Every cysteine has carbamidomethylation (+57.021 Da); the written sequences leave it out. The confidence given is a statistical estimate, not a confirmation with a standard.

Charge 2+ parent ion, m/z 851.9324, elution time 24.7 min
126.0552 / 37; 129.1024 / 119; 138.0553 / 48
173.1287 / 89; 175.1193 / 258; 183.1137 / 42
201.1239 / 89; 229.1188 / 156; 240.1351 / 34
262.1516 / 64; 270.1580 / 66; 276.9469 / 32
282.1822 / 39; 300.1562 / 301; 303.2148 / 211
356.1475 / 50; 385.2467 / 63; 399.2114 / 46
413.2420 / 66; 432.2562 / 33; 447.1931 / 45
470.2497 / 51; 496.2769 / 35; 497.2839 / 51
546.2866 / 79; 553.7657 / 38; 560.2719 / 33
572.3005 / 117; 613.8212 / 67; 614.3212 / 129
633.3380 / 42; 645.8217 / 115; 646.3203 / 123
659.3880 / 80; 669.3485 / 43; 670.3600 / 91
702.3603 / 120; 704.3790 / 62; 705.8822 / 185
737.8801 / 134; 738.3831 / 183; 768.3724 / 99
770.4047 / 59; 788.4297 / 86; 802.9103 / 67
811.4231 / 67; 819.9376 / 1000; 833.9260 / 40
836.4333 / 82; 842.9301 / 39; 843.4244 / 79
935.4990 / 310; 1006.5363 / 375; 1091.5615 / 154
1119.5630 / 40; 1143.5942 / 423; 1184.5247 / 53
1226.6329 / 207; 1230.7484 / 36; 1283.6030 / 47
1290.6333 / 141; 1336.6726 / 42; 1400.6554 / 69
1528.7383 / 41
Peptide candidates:
  VEAIM(ox)HAFENLEKR, probability 0.99
Modifications: oxidation on M5 | Calculated monoisotopic mass: 1701.8508 Da | Error: -0.3 ppm | Bonds covered: 11 of 13 | From protein: Histone-lysine N-methyltransferase SETD5 (SETD5, Q9C0A6) | Location: 515-528 | Observed mass: 1701.850 Da | Order not shown by the fragments: V1-E2, N10-L11
Marked peaks: y1 at 175.1193 | y2 at 303.2148 | y3 at 432.2562 | y5 at 659.3880 | y6 at 788.4297 | y7 at 935.4990 | y8 at 1006.5363 | y9 at 1143.5942 | y9²⁺ at 572.3005 | y10 at 1290.6333 | y10²⁺ at 645.8217 | y11²⁺ at 702.3603 | y12²⁺ at 737.8801 | b2 at 229.1188 | b3 at 300.1562 | b4 at 413.2420 | b5 at 560.2719 | b7 at 768.3724 | b12 at 1400.6554 | b13 at 1528.7383 | y10-CH4SO at 1226.6329 | y10-CH4SO²⁺ at 613.8212 | y11-CH4SO²⁺ at 670.3600 | y12-CH4SO²⁺ at 705.8822 | b5-CH4SO at 496.2769 | b6-CH4SO at 633.3380 | b7-CH4SO at 704.3790 | a2 at 201.1239 | a4 at 385.2467 | parent-CH4SO²⁺ at 819.9376 | parent-H2O²⁺ at 842.9301 | parent-NH3²⁺ at 843.4244 | y10²⁺ isotope at 646.3203 | y12²⁺ isotope at 738.3831

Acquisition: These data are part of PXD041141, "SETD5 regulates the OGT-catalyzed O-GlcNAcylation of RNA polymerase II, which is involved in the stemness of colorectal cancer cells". Source organism: Homo sapiens. Sample conditions: strain: HEK293T; material: cells, anti-FLAG immunoprecipitate (SETD5 gel band); genotype: Flag-SETD5 and OGT overexpression; treatment: Thiamet-G (OGA inhibitor); extract: anti-FLAG immunoprecipitation, in-gel tryptic digest. Proteins were cut into peptides with trypsin. Tandem mass spectra were obtained on Orbitrap Fusion Lumos by means of HCD fragmentation.